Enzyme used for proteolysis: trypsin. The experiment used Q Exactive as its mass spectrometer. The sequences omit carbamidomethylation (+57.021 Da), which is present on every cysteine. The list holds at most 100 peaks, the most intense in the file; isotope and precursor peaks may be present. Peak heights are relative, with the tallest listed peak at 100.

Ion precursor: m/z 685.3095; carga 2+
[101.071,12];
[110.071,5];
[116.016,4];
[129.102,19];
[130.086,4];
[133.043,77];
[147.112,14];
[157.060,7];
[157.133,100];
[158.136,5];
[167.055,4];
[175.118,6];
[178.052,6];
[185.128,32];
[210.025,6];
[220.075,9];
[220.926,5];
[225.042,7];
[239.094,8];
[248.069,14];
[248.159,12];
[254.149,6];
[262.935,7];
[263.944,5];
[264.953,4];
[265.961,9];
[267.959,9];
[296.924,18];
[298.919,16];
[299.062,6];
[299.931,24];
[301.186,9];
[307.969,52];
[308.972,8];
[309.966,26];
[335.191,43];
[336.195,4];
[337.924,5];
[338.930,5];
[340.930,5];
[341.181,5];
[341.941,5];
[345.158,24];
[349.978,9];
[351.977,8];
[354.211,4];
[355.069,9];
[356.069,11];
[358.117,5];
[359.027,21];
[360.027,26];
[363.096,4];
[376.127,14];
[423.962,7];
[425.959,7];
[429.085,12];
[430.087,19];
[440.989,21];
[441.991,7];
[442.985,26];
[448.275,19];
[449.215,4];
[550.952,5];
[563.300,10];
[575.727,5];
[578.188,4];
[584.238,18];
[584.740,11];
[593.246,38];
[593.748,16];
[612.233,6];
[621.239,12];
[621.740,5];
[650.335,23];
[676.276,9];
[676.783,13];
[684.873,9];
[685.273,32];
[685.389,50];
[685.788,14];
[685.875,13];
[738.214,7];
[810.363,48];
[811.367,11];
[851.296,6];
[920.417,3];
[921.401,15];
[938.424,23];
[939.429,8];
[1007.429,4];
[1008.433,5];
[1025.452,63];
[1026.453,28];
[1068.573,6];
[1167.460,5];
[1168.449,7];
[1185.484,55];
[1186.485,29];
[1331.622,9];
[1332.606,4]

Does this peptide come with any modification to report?
Negative.

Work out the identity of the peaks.
147.112 y1, 248.159 y2, 335.191 y3, 448.275 y4, 563.300 y5, 650.335 y6, 810.363 y7, 938.424 y8, 1025.452 y9, 1185.484 y10, 593.246 y10²⁺, 185.128 b2, 345.158 b3, 129.102 y1-H2O, 130.086 y1-NH3, 920.417 y8-H2O, 921.401 y8-NH3, 1008.433 y9-NH3, 1168.449 y10-NH3, 584.238 y10-H2O²⁺, 157.133 a2, 220.075 internal CS-CO, 248.069 internal CS, 358.117 internal CSQ-H2O, 363.096 internal CSD, 376.127 internal CSQ, 101.071 imm. Q, 133.043 imm. C(cam), 158.136 a2 M+1, 336.195 y3 M+1, 584.740 y10-H2O²⁺ M+1, 593.748 y10²⁺ M+1, 811.367 y7 M+1, 939.429 y8 M+1, 1026.453 y9 M+1, 1186.485 y10 M+1

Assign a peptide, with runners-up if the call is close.
AICSQCSDISTK
Reliability: very high
Also possible: none

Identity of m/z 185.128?
m/z 185.128 is b2: the first 2 residues (AI), charge 1+.

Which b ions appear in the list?
b2 and b3.

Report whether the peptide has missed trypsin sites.
No missed cleavages.

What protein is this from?
RNA-binding protein RO60 (RO60, P10155, Homo sapiens), residues 97 to 108.